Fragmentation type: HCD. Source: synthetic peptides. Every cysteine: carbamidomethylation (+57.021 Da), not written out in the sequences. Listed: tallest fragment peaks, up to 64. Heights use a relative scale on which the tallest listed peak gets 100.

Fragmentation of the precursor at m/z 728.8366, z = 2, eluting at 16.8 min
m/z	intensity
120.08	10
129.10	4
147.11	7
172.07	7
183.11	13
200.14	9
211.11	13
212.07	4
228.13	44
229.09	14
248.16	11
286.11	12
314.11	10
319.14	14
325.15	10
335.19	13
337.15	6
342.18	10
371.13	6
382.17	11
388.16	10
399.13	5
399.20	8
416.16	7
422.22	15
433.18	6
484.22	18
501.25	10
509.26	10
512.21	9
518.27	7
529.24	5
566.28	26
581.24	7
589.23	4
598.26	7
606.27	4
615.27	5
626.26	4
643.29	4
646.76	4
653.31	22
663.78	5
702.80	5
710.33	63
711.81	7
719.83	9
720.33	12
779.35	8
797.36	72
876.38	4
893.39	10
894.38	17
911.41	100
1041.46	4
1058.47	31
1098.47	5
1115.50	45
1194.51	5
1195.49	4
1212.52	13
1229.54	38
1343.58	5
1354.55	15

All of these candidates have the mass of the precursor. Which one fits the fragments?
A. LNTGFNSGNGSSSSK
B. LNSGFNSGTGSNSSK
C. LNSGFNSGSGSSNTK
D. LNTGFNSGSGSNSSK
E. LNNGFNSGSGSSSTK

LNNGFNSGSGSSSTK, labeled E. In terms of matched b and y ions, the counts are 5 for A, 6 for B, 7 for C, 5 for D and 18 for E.

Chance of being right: 99%
Explained peaks:
- y1, 147.11
- y2, 248.16
- y3, 335.19
- y4, 422.22
- y5, 509.26
- y6, 566.28
- y7, 653.31
- y8, 710.33
- y9, 797.36
- y10, 911.41
- y11, 1058.47
- y12, 1115.50
- y13, 1229.54
- y13(2+), 615.27
- y14, 1343.58
- b2, 228.13
- b3, 342.18
- b4, 399.20
- y1-18, 129.10
- y9-18, 779.35
- y10-18, 893.39
- y10-17, 894.38
- y11-17, 1041.46
- y12-17, 1098.47
- y13-17, 1212.52
- y13-18(2+), 606.27
- y14-17(2+), 663.78
- b2-17, 211.11
- b3-17, 325.15
- b4-17, 382.17
- b5-17, 529.24
- b6-17, 643.29
- a2, 200.14
- prec-18(2+), 719.83
- prec-17(2+), 720.33
- int(NG), 172.07
- int(NN), 229.09
- int(NNG), 286.11
- int(NGF), 319.14
- int(NNGF), 433.18
- immonium F, 120.08